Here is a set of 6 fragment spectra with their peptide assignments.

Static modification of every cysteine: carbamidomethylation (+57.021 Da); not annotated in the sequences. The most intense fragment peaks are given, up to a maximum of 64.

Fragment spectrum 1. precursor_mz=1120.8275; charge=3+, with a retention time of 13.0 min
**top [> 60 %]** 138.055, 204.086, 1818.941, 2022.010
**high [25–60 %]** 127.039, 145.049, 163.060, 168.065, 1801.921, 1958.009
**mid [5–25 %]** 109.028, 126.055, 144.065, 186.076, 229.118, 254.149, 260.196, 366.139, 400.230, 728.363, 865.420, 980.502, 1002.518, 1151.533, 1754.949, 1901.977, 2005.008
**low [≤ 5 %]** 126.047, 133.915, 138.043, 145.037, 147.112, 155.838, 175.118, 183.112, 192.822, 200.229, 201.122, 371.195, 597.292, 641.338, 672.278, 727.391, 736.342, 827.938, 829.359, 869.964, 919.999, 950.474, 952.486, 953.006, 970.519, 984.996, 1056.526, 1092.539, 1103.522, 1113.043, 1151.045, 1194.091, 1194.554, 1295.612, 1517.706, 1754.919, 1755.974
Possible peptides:
1. LSALDNLLN[Glycan:HexNAc2Hex7]HSSM[Oxidation]FLK via the M+1 peak, probability 90%
Labelled peaks:
- 138.055: oxonium HexNAc fragment
- 144.065: oxonium HexNAc fragment
- 147.112: y1
- 168.065: oxonium HexNAc-2H2O
- 183.112: b2-H2O
- 186.076: oxonium HexNAc-H2O
- 201.122: b2
- 204.086: oxonium HexNAc
- 229.118: LD internal
- 254.149: b3-H2O
- 260.196: y2
- 366.139: oxonium HexHexNAc
- 597.292: b6-NH3
- 641.338: y5
- 727.391: b7
- 728.363: y6
- 865.420: y7
- 1092.539: y9
- 1113.043: Y2++
- 1818.941: Y0
- 2022.010: Y1

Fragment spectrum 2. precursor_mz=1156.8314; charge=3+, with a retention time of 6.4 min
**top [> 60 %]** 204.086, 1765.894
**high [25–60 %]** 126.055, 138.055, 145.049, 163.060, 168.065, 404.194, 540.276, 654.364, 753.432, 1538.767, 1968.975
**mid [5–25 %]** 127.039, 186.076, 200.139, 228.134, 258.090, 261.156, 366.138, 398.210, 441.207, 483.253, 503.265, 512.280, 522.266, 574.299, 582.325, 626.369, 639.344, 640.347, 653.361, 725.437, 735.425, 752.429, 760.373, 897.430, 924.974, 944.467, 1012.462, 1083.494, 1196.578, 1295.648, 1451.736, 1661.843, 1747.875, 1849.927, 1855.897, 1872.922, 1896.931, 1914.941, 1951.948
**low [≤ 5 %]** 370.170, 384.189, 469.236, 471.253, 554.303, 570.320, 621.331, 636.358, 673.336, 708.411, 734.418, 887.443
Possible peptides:
1. N[Glycan:HexNAc2Hex8]ISGVVLADHSGAFHNK, probability 90%
Labelled peaks:
- 138.055: oxonium HexNAc fragment
- 168.065: oxonium HexNAc-2H2O
- 186.076: oxonium HexNAc-H2O
- 200.139: a2
- 204.086: oxonium HexNAc
- 228.134: b2
- 261.156: y2
- 366.138: oxonium HexHexNAc
- 398.210: y3
- 471.253: b5
- 570.320: b6
- 673.336: y6
- 760.373: y7
- 897.430: y8
- 1012.462: y9
- 1083.494: y10
- 1196.578: y11
- 1295.648: y12
- 1451.736: y14
- 1538.767: y15
- 1765.894: Y0
- 1968.975: Y1

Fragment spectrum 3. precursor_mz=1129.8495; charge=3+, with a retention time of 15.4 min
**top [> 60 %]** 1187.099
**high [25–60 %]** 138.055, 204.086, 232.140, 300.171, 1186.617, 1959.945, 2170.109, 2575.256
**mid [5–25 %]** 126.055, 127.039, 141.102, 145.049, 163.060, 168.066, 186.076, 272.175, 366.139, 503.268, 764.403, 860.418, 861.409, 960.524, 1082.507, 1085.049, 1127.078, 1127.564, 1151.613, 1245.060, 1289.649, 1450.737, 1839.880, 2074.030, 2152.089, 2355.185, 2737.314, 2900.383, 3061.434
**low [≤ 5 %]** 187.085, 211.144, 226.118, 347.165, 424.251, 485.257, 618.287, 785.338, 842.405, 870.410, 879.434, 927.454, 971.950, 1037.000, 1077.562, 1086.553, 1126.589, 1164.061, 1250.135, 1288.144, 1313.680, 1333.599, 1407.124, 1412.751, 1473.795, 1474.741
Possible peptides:
1. LWLPVN[Glycan:HexNAc2Hex5]LTWADLEDRDGR via the M+2 peak, probability 90%
Labelled peaks:
- 138.055: oxonium HexNAc fragment
- 168.066: oxonium HexNAc-2H2O
- 186.076: oxonium HexNAc-H2O
- 204.086: oxonium HexNAc
- 211.144: LP internal
- 232.140: y2
- 272.175: a2
- 300.171: b2
- 347.165: y3
- 366.139: oxonium HexHexNAc
- 424.251: LPVN internal
- 485.257: y4-H2O
- 503.268: y4
- 618.287: y5
- 842.405: y7-H2O
- 860.418: y7
- 870.410: y15-NH3++
- 1085.049: Y0++
- 1186.617: Y1++
- 1288.144: Y2++
- 1333.599: y11
- 2575.256: Y2
- 2737.314: Y3
- 3061.434: Y5

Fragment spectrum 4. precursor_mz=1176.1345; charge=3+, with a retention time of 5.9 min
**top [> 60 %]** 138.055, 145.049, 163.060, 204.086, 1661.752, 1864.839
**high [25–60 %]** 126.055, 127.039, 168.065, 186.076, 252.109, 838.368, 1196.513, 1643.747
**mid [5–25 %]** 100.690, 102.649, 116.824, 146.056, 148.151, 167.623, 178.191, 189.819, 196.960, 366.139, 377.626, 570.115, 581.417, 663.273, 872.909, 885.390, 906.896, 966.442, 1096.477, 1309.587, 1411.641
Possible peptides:
1. N[Glycan:HexNAc2Hex9]HTITEQPMCFQR, probability 90%
Labelled peaks:
- 138.055: oxonium HexNAc fragment
- 168.065: oxonium HexNAc-2H2O
- 186.076: oxonium HexNAc-H2O
- 204.086: oxonium HexNAc
- 252.109: b2
- 366.139: oxonium HexHexNAc
- 838.368: y6
- 966.442: y7
- 1196.513: y9
- 1309.587: y10
- 1661.752: Y0
- 1864.839: Y1

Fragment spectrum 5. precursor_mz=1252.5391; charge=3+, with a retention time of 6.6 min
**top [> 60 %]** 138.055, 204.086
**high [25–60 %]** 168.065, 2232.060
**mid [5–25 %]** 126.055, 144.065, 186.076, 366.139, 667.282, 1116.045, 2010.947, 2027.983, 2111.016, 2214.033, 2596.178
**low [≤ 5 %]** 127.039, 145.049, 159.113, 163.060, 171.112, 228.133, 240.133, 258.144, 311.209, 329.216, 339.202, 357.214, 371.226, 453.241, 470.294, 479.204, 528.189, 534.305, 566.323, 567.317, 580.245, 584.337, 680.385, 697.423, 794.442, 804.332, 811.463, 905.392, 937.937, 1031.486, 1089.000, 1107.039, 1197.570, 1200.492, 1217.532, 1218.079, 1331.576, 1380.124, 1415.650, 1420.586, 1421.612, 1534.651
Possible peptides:
1. VASVININPNTTHSTGSCR, glycosylated (about 1728 Da of glycan, composition uncertain), probability 90%
Labelled peaks:
- 138.055: oxonium HexNAc fragment
- 144.065: oxonium HexNAc fragment
- 168.065: oxonium HexNAc-2H2O
- 171.112: b2
- 186.076: oxonium HexNAc-H2O
- 204.086: oxonium HexNAc
- 228.133: IN internal
- 240.133: b3-H2O
- 258.144: b3
- 329.216: a4
- 339.202: b4-H2O
- 357.214: b4
- 366.139: oxonium HexHexNAc
- 371.226: ASVI internal
- 470.294: b5
- 479.204: y4
- 528.189: oxonium Hex2HexNAc
- 566.323: b6-H2O
- 567.317: b6-NH3
- 580.245: y5
- 584.337: b6
- 667.282: y6
- 680.385: b7-NH3
- 697.423: b7
- 794.442: b8-NH3
- 804.332: y7
- 811.463: b8
- 905.392: y8
- 1116.045: Y1++
- 1200.492: y11-NH3
- 1217.532: y11
- 1331.576: y12
- 2027.983: Y0
- 2596.178: Y3

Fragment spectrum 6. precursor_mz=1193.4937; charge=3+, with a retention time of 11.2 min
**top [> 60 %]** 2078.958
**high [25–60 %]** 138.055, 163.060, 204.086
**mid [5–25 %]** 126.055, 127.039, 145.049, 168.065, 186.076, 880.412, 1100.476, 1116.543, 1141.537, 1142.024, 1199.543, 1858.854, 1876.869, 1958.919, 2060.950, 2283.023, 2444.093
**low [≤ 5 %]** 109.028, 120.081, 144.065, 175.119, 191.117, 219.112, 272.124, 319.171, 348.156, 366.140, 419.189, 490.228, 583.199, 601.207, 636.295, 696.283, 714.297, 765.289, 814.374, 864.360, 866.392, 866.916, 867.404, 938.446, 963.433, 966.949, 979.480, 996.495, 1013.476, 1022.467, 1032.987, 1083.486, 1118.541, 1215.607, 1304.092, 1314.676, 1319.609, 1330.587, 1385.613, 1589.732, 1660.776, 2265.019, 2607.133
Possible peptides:
1. FAEAACDVVHVMLN[Glycan:HexNAc2Hex8]GSR, probability 90%
Labelled peaks:
- 120.081: F immonium
- 138.055: oxonium HexNAc fragment
- 144.065: oxonium HexNAc fragment
- 168.065: oxonium HexNAc-2H2O
- 175.119: y1
- 186.076: oxonium HexNAc-H2O
- 191.117: a2
- 204.086: oxonium HexNAc
- 219.112: b2
- 272.124: AEA internal
- 319.171: y3
- 348.156: b3
- 366.140: oxonium HexHexNAc
- 419.189: b4
- 490.228: b5
- 765.289: b7
- 864.360: b8
- 938.446: Y0++
- 963.433: b9
- 1100.476: b10
- 1141.537: Y2++
- 1199.543: b11
- 1330.587: b12
- 2078.958: Y1
- 2444.093: Y3

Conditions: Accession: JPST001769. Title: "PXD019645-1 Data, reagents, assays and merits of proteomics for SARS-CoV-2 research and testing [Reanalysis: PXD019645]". Cleaved with trypsin. Measurements were performed with Orbitrap Fusion Lumos as the instrument.